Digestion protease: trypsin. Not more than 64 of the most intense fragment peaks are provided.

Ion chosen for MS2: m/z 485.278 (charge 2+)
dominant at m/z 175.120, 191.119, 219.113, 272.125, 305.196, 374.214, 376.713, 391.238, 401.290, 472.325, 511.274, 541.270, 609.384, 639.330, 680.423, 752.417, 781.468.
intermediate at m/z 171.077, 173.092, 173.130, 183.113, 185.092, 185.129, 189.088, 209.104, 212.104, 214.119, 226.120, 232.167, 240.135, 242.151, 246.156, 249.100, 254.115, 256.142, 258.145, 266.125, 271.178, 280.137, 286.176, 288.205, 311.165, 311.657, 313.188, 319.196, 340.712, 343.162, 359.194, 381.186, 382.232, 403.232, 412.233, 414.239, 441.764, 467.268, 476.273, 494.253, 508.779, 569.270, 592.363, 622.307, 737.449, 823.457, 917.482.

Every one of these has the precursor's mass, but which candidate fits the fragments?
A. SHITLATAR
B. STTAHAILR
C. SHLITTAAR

B fits best. Ion matches (b and y): 3 for A, 13 for B and 3 for C.

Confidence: confident
Matched peaks:
171.077,b2-H2O
173.092,internal-TA
175.120,y1
185.129,internal-AI
189.088,b2
209.104,internal-AH
271.178,y2-NH3
272.125,b3-H2O
288.205,y2
305.196,y5++
340.712,y6++
343.162,b4-H2O
382.232,y7-H2O++
391.238,y7++
401.290,y3
441.764,y8++
472.325,y4
476.273,prec-H2O++
569.270,b6
592.363,y5-NH3
609.384,y5
680.423,y6
781.468,y7